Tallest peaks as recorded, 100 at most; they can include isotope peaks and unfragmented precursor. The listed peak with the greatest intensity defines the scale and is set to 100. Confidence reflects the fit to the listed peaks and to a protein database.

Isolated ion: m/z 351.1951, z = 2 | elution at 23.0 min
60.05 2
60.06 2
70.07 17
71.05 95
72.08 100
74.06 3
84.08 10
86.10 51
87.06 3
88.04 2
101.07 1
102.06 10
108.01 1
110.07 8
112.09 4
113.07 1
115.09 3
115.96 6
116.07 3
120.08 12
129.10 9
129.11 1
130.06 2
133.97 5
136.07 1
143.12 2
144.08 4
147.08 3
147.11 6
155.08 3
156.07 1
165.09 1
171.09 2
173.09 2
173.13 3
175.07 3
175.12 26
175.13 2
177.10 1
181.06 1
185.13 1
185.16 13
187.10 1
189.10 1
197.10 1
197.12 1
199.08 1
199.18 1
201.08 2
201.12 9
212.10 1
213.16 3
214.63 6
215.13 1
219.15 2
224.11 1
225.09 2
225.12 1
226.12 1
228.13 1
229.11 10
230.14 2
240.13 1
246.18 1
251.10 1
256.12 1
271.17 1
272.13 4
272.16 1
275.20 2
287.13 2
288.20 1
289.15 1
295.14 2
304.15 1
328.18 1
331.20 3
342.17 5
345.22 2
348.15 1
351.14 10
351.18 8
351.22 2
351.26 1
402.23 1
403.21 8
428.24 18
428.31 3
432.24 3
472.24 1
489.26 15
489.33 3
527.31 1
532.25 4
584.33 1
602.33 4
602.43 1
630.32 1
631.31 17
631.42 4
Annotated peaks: 72.08: Imm-V, 428.24: y(4), 70.07: Imm-P, 84.08: Imm-K-17, 129.10: y(1)-18, 214.63: y(4)^2+, 147.11: y(1), 175.07: b(2), 147.08: a(2), 331.20: y(3), 60.05: a(1), 527.31: y(5), 256.12: b(3)-18, 215.13: y(4)^2+ M+1
Ranking:
- SSVPPSK - 0.85
Modified residues: none
Molecular formula: C30H52N8O11
Calculated monoisotopic mass: 700.3756 Da
Intensity explained: 29%
Measured neutral mass: 700.376 Da
Order not shown by the fragments: P5-S6

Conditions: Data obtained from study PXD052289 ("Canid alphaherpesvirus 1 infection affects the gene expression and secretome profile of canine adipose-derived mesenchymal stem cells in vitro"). Species sampled: Canis lupus familiaris. Digested with trypsin. Acquisition instrument: Q Exactive Plus.